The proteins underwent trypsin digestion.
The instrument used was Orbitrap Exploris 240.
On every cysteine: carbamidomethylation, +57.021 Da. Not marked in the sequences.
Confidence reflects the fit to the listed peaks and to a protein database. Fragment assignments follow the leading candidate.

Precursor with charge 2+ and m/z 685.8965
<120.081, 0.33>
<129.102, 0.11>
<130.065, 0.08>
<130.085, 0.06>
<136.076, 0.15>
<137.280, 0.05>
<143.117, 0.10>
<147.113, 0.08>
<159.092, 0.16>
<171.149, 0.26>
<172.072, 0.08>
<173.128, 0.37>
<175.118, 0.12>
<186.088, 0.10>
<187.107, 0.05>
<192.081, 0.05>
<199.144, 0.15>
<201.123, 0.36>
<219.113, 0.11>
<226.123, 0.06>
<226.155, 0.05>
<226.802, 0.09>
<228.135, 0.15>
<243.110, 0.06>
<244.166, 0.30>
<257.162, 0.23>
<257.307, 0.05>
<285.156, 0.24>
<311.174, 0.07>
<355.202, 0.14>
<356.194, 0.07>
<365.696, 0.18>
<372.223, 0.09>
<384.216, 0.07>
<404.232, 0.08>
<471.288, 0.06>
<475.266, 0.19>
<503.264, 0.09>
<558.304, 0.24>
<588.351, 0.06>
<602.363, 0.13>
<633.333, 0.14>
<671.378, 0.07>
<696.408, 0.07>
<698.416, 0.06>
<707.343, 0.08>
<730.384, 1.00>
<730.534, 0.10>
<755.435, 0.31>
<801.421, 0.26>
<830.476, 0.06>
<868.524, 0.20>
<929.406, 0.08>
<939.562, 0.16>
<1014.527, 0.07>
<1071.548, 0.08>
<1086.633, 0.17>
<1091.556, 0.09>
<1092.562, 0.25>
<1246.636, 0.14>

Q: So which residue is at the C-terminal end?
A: K = lysine.

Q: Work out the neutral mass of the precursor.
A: It comes to 1369.778 Da, via (m/z − 1.00728) × 2.

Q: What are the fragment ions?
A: 147.113 = y1; 244.166 = y2; 372.223 = y3; 471.288 = y4; 698.416 = y6; 755.435 = y7; 868.524 = y8; 939.562 = y9; 1086.633 = y10; 172.072 = b3; 285.156 = b4; 503.264 = b6; 801.421 = b9; 129.102 = y1-H2O; 130.085 = y1-NH3; 226.155 = y2-H2O; 355.202 = y3-NH3; 257.162 = a4; 475.266 = a6; 228.135 = internal GGI; 120.081 = imm F

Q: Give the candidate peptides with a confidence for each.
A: {"GGGIFAIGQVVQPK": "secure"}

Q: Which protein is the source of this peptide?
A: Aspartic proteinase-like protein 2 (OLEA9_A082196, A0A8S0QS57), residues 254 to 267.

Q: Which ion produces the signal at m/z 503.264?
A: Ion: b6. m/z: 503.264. Corresponds to the first 6 residues (GGGIFA), charge 1+.

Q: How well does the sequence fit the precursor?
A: Calculated m/z: 685.8932; error: +4.9 ppm.

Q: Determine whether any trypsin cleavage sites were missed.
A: None.